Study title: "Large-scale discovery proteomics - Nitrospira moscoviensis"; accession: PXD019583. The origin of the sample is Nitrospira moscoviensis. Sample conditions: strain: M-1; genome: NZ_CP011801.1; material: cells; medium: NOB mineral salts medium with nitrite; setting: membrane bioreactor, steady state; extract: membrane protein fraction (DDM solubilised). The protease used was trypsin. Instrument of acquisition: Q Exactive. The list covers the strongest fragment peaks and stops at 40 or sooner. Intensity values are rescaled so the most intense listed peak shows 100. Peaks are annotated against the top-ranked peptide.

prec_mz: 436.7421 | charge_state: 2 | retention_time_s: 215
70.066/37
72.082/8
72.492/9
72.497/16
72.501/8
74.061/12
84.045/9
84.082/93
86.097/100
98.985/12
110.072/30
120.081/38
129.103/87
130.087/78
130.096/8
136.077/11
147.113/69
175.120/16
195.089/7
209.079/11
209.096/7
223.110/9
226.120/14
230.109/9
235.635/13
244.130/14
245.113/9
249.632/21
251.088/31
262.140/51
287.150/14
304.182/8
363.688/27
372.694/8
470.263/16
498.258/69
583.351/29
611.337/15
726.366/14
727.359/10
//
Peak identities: y1 +K 147.113 | y2 +D 262.140 | b4 498.258 | b4^2 249.632 | b5 +L 611.337 | b6 +D 726.366 | b6^2 363.688 | y1-18 129.103 | y1-17 130.087 | y2-18 244.130 | y2-17 245.113 | b2-17 287.150 | a4 470.263 | internal-GH 195.089 | imm K-17 84.082 | imm L/I 86.097 | imm H 110.072 | imm F 120.081
Putative peptide: FRGHLDK
Probability: 95%
Also possible: none found
Modifications: none | Chemical formula: C39H61N13O10 | Intensity explained: 72% | Bond coverage: 3 of 6 | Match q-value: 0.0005 | From protein: Aconitate hydratase A (acnA, A0A0K2G845) | Species: Nitrospira moscoviensis | Measured neutral mass: 871.470 Da | Order not shown by the fragments: F1-H4